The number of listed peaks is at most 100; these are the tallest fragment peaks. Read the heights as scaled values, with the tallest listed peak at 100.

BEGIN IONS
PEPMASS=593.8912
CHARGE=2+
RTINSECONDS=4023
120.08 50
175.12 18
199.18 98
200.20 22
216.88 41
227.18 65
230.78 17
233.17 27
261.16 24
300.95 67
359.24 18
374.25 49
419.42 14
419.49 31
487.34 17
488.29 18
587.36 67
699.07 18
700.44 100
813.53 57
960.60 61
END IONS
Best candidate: LLFLIVEAIR [confident]
Modified residues: none
Error: +16.3 ppm
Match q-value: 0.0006
Protein match: Zinc metalloprotease (rseP, A0A2X0S747)
Location: 375-384
Measured neutral mass: 1185.768 Da
Order not shown by the fragments: A8-I9
Matched peaks: 120.08 (imm. F), 175.12 (y1), 199.18 (a2), 227.18 (b2), 233.17 (internal-LF-CO), 261.16 (internal-LF), 359.24 (y3), 374.25 (b3), 488.29 (y4), 587.36 (y5), 700.44 (y6), 813.53 (y7), 960.60 (y8)

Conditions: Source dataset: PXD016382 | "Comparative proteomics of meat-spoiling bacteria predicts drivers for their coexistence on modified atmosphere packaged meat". Protease: trypsin. Spectra were acquired by HCD fragmentation; the instrument was Q Exactive HF-X.